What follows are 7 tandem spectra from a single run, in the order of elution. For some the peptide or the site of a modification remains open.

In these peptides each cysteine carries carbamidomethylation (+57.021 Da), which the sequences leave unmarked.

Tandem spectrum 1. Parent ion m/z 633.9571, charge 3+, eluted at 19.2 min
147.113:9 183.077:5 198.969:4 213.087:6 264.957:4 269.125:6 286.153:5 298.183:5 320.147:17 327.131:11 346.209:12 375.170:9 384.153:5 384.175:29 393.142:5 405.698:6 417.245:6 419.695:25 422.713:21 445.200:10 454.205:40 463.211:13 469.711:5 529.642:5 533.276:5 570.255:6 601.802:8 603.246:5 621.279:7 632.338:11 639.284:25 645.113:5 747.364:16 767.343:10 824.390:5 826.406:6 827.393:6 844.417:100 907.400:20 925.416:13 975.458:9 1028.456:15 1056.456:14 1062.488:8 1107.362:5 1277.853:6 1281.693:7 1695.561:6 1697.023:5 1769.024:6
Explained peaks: 147.113 is y(1)+; 346.209 is y(3)+; 417.245 is y(4)+; 632.338 is y(6)+; 747.364 is y(7)+; 844.417 is y(8)+; 422.713 is y(8)++; 975.458 is y(9)+; 1062.488 is y(10)+; 286.153 is b(2)+; 639.284 is b(5)+; 320.147 is b(5)++; 767.343 is b(6)+; 384.175 is b(6)++; 419.695 is b(7)++; 925.416 is b(8)+; 463.211 is b(8)++; 1056.456 is b(9)+; 826.406 is y(8)-H2O+; 827.393 is y(8)-NH3+; 269.125 is b(2)-NH3+; 621.279 is b(5)-H2O+; 375.170 is b(6)-H2O++; 907.400 is b(8)-H2O+; 454.205 is b(8)-H2O++; 1028.456 is a(9)+; 213.087 is int. PD; 327.131 is int. PDN; 570.255 is int. PDNTAA
Peptide: ERHTDQASMPDNTAAQK, 0.99

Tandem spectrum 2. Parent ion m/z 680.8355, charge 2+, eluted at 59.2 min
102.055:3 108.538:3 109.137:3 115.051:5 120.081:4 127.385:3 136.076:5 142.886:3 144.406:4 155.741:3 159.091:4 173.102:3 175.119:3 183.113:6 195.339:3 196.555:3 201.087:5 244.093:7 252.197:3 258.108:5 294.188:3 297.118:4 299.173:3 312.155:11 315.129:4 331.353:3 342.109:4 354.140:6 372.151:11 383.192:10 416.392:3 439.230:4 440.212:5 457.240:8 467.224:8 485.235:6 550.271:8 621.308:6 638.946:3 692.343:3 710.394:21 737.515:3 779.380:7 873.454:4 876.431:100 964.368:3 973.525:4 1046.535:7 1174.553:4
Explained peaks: 175.119 is y(1)+; 550.271 is y(6)+; 621.308 is y(7)+; 692.343 is y(8)+; 779.380 is y(9)+; 876.431 is y(10)+; 1046.535 is y(12)+; 115.051 is b(2)+; 244.093 is b(3)+; 315.129 is b(4)+; 372.151 is b(5)+; 485.235 is b(6)+; 297.118 is b(4)-H2O+; 354.140 is b(5)-H2O+; 467.224 is b(6)-H2O+; 457.240 is a(6)+; 201.087 is int. EA; 258.108 is int. GEA; 102.055 is imm(E); 120.081 is imm(F)
Peptide: GGEAGLPSAAGGFGGR, 0.99

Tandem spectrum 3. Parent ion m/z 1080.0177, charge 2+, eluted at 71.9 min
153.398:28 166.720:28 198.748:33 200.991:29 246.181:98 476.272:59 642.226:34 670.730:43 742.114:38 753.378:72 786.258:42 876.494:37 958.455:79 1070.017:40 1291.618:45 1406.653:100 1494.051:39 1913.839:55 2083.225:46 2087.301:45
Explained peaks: 246.181 is y(2)+; 476.272 is y(4)+; 753.378 is y(6)+; 958.455 is b(10)+; 1291.618 is b(13)+; 1406.653 is b(14)+; 1913.839 is b(18)+
Peptide: ASGTGRELGEYGLDNYTEVK, 0.90

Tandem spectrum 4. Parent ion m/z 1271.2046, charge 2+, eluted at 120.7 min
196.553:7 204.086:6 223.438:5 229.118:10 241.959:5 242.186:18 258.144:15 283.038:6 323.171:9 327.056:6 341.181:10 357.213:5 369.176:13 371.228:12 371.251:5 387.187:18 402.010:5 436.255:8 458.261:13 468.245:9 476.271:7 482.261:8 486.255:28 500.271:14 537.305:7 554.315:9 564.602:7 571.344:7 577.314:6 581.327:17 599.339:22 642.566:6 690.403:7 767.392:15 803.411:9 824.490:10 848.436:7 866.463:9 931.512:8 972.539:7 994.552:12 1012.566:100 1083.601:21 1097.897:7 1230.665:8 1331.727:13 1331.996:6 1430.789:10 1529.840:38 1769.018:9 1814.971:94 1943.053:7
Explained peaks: 476.271 is y(4)+; 577.314 is y(5)+; 690.403 is y(6)+; 1083.601 is y(10)+; 1230.665 is y(11)+; 1331.727 is y(12)+; 1430.789 is y(13)+; 1814.971 is y(17)+; 1943.053 is y(18)+; 229.118 is b(2)+; 387.187 is b(4)+; 486.255 is b(5)+; 599.339 is b(6)+; 824.490 is b(8)+; 1529.840 is b(15)+; 357.213 is y(3)-H2O+; 458.261 is y(4)-H2O+; 369.176 is b(4)-H2O+; 468.245 is b(5)-H2O+; 581.327 is b(6)-H2O+; 571.344 is a(6)+; 242.186 is int. LK; 258.144 is int. TGV; 323.171 is int. PPQ; 371.228 is int. TGVL; 436.255 is int. PPQL; 537.305 is int. PPQLT
Peptide: VETGVLKPGMVVTFAPPQLTTEVK, 0.98

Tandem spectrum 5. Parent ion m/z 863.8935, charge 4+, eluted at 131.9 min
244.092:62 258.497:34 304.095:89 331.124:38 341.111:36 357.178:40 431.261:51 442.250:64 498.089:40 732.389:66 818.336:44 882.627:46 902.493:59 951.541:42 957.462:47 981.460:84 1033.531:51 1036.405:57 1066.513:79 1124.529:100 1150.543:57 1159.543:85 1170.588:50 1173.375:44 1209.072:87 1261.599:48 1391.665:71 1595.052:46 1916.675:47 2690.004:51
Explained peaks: 431.261 is y(4)+; 732.389 is y(7)+; 902.493 is y(9)+; 1033.531 is y(10)+; 1170.588 is y(11)+; 981.460 is y(18)++; 1066.513 is y(20)++; 1159.543 is y(22)++; 1209.072 is y(23)++; 304.095 is b(3)+; 818.336 is b(8)+; 1036.405 is b(10)+; 1150.543 is y(22)-H2O++; 244.092 is int. QD; 331.124 is int. QDS; 357.178 is int. LQD
Peptide: MGDASLQDSMVADGLTDAFHGYHMGITAENVAK, 0.90

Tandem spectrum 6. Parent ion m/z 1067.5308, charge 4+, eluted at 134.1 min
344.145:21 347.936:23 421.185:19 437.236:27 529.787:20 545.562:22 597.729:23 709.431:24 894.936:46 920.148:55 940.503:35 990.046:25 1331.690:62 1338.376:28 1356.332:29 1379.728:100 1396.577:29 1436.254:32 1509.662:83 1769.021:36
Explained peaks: 709.431 is y(6)+; 1379.728 is y(24)++; 920.148 is y(24)+++; 1436.254 is y(25)++; 1356.332 is y(35)+++; 1396.577 is b(12)+; 1509.662 is b(13)+; 344.145 is int. IDD; 437.236 is int. PPLE
Peptide: SIDDLDEEENHVLPPLEESQVTQELREEVQGPPQVIR, 0.60

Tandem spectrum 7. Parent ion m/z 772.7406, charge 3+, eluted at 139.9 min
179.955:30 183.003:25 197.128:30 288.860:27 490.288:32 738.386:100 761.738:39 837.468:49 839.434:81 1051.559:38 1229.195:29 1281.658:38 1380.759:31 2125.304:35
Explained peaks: 490.288 is y(4)+; 837.468 is y(7)+; 1051.559 is y(9)+; 1281.658 is y(11)+; 738.386 is b(7)+; 839.434 is b(8)+; 197.128 is int. PV
Peptide: ERGAPLNTPVTEDVFSILTEK, 0.90

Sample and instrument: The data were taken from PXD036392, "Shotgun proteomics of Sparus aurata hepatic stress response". The material is from Sparus aurata. Liver proteins extracted in urea/thiourea/CHAPS, cleaned up, SP3 digestion with Trypsin/LysC; 500 ng peptides on nanoLC (50 cm C18 EASY-Spray) coupled to Q Exactive, positive-mode DDA top-10 HCD, label-free. The peptides come from proteins digested with trypsin. Spectra were acquired on Q Exactive.